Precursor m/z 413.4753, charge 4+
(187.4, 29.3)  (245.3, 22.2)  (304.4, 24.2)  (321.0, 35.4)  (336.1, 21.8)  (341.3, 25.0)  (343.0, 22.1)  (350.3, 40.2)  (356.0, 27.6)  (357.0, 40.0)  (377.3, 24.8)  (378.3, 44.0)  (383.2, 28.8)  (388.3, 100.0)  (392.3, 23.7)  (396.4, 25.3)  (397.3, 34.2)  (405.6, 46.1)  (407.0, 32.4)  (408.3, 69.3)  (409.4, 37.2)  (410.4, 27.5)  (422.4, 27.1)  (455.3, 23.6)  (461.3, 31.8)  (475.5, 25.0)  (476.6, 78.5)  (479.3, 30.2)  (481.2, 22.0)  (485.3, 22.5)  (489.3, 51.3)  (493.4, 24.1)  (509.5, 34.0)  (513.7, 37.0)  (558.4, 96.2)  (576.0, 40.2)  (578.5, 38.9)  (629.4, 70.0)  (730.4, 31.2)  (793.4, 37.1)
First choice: NRHAQGEKTAGINVR
P(correct): 99%
Modifications: none
Precursor error: +0.7 ppm
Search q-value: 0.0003
Source protein: T-complex protein 1 subunit delta (CCT4, A0A6J0TJ35)
Residues: 598-612
Organism: Pogona vitticeps
Order not shown by the fragments: N1-H3, G6-E7, N13-R15
Annotation:
304.4 → b5^2
388.3 → y3
397.3 → b7^2
408.3 → b3
479.3 → b4
485.3 → y9-H2O^2
558.4 → y5
576.0 → b11^2
629.4 → y6
730.4 → y7
793.4 → b7

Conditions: Sample organism: Pogona vitticeps. The digestion used trypsin. Tandem mass spectra were obtained on Orbitrap Fusion Lumos. Fragments were measured at unit resolution, so match them within 0.5 m/z.